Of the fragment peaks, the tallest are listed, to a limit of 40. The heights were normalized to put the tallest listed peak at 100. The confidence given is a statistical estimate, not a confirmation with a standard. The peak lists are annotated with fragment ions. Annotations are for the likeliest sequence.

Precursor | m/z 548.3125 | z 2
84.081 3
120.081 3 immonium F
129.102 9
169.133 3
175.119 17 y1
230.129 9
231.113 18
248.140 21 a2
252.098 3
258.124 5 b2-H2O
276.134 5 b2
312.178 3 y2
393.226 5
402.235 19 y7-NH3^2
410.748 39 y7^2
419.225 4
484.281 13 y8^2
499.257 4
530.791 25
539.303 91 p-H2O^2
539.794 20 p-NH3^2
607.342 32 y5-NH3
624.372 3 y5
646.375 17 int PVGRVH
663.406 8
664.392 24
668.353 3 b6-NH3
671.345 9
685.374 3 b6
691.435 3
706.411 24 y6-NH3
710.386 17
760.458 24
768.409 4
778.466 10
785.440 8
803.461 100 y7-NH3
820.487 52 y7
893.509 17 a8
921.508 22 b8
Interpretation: QFPVGRVHR
Probability correct: 99%
Calculated mass: 1094.6097 Da | Error: +0.6 ppm | Explained intensity: 73% | Measured neutral mass: 1094.610 Da | Termini: one end was not made by the enzyme | Residues the ladder does not order: P3-V4, G5-R6

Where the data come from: The material is from Mus musculus. Sample conditions: strain: CBB6F1; material: mandible (dentary); genotype: wild type; treatment: post-mortem at 21 °C; time: 24 h post-mortem. The protein sample was treated with trypsin for digestion. Source instrument: Q Exactive.